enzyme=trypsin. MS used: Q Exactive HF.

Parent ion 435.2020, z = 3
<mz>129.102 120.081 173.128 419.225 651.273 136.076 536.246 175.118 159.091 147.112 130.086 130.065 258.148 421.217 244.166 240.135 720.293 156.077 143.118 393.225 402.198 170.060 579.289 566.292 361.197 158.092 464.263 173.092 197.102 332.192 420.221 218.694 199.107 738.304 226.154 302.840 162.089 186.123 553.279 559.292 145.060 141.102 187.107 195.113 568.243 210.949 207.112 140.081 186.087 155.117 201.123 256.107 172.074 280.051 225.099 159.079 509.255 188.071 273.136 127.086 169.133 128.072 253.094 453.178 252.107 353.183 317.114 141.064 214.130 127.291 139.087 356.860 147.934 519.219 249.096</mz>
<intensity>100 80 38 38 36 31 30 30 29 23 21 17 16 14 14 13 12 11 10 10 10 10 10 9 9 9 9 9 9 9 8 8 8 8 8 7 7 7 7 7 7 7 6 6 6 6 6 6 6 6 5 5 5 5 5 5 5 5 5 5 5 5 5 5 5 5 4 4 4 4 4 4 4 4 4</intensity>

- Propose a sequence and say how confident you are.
  RTYDDSFSGQK (confidence 99%)

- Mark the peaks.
  129.102 y1-18
120.081 imm F
419.225 y4
651.273 b5
136.076 imm Y
536.246 b4
147.112 y1
130.086 y1-17
258.148 y2-17
421.217 b3
720.293 b6-18
393.225 a3
402.198 y4-17
566.292 y5
332.192 y3
738.304 b6
519.219 b4-17

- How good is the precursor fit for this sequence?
  m/z calculated: 435.2020. Resulting error: +0.1 ppm.

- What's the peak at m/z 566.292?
  The peak at m/z 566.292 comes from y5, that is, the last 5 residues (FSGQK), charge 1+.

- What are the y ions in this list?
  y1, y3, y4 and y5.

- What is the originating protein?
  60S ribosomal protein L24a (ABL_08350, A0A100IQU9, Aspergillus niger), residues 409 to 419; it is shared, with other genes numbering 10.